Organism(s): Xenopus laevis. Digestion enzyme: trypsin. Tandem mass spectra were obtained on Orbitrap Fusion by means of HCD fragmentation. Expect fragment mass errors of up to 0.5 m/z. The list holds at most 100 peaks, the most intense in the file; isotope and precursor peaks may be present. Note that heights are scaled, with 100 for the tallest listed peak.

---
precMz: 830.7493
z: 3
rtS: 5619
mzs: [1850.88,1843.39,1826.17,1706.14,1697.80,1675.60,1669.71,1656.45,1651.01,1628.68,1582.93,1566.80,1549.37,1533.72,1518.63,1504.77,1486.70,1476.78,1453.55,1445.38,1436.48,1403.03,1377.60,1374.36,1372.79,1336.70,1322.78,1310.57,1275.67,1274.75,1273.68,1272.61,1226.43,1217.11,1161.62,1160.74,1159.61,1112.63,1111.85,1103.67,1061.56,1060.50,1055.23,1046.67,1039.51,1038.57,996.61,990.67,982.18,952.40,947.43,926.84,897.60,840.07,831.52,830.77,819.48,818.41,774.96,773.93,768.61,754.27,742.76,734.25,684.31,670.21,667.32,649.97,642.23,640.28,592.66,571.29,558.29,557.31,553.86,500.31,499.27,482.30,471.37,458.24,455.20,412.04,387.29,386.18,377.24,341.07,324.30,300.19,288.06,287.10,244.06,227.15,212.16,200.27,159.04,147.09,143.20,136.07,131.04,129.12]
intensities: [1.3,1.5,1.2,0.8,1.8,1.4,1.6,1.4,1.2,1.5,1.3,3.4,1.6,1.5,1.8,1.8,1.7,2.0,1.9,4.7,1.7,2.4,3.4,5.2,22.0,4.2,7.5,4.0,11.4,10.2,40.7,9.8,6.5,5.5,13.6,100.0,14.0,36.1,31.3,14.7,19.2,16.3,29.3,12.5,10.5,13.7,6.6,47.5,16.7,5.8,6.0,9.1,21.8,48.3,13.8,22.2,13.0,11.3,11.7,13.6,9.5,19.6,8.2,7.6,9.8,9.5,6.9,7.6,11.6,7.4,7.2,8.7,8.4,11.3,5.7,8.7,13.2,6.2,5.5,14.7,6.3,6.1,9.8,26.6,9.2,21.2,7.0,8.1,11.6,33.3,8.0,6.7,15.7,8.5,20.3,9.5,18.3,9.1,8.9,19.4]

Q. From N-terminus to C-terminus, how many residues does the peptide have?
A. Residues: 21.

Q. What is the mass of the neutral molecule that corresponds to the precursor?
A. Neutral mass: 2489.226 Da; formula: (m/z − 1.00728) × 3.

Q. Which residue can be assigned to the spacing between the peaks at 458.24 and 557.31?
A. It works out to 99.07, which fits valine (V) (residue mass 99.07).

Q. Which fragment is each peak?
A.
458.24 y4
557.31 y5 +V
818.41 y7 +NF
1038.57 y9 +GY
1336.70 y12 +NIA
840.07 y14^2+ +WR
897.60 y15^2+ +D
990.67 y16^2+ +W
1055.23 y17^2+ +E
1111.85 y18^2+ +N
1160.74 y19^2+ +P
1217.11 y20^2+ +L
1060.50 b18^2+
143.20 a2
136.07 immonium Y
159.04 immonium W
1039.51 y9 isotope

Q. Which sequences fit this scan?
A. GLPNEWDWRNIAGYNFVSPVR [confident]